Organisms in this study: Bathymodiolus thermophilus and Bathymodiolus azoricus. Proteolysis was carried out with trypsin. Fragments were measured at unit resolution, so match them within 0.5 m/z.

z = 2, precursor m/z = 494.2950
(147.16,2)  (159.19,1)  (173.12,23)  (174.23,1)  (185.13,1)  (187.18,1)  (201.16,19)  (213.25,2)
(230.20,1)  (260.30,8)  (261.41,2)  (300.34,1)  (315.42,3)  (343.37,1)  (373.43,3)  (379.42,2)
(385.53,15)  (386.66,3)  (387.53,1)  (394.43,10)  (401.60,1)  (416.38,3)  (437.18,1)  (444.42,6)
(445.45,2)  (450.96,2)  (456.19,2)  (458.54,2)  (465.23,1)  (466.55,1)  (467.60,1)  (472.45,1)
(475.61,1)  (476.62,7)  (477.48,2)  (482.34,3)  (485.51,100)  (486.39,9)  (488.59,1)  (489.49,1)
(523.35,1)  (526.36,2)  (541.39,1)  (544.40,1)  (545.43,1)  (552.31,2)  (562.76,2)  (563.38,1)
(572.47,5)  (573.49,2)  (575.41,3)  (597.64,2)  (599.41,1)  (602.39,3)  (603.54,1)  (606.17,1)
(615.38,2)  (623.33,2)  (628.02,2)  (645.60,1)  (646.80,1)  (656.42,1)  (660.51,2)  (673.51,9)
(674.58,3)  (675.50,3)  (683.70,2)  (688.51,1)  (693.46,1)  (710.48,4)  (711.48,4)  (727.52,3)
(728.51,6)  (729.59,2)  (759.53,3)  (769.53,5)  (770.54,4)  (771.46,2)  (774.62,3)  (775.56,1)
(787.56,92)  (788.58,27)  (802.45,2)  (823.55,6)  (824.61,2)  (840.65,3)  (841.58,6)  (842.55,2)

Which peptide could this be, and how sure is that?
- SINTQAIIK [99%]

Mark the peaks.
260.30 y2 +IK
373.43 y3 +I
444.42 y4 +A
572.47 y5 +Q
673.51 y6 +T
787.56 y7 +N
394.43 y7²⁺
450.96 y8²⁺ +I
201.16 b2 +SI
416.38 b4 +NT
615.38 b6 +QA
728.51 b7 +I
841.58 b8 +I
769.53 y7-H2O
385.53 y7-H2O²⁺
710.48 b7-H2O
823.55 b8-H2O
173.12 a2
485.51 parent-H2O²⁺
445.45 y4 iso1
573.49 y5 iso1
674.58 y6 iso1
729.59 b7 iso1
788.58 y7 iso1
824.61 b8-H2O iso1
842.55 b8 iso1

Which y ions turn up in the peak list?
y2, y3, y4, y5, y6, y7 and y8.